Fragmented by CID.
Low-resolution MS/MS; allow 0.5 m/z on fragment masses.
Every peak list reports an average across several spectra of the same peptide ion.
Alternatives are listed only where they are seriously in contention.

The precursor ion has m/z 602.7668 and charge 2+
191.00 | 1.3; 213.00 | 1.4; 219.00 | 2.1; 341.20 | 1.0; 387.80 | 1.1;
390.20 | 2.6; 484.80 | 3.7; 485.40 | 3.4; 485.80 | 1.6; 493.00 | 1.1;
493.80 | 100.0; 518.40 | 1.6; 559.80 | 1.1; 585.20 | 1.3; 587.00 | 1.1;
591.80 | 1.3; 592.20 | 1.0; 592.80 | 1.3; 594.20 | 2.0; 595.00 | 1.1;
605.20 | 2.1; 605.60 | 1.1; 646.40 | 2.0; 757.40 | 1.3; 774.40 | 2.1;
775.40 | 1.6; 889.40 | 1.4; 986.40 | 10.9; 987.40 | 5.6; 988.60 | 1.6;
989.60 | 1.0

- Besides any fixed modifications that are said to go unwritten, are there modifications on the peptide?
  None.

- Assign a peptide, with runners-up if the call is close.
  SMPDQQQGGEK (prob. 0.99)

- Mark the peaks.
  m/z 219.00: b2
m/z 390.20: y4
m/z 484.80: y9-H2O^2+
m/z 493.80: y9^2+
m/z 774.40: y7
m/z 986.40: y9
m/z 987.40: y9 13C

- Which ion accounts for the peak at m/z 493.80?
  The identity of the m/z 493.80 peak is y9^2+: the last 9 residues (PDQQQGGEK), charge 2+.

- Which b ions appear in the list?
  b2.

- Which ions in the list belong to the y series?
  y4, y7 and y9.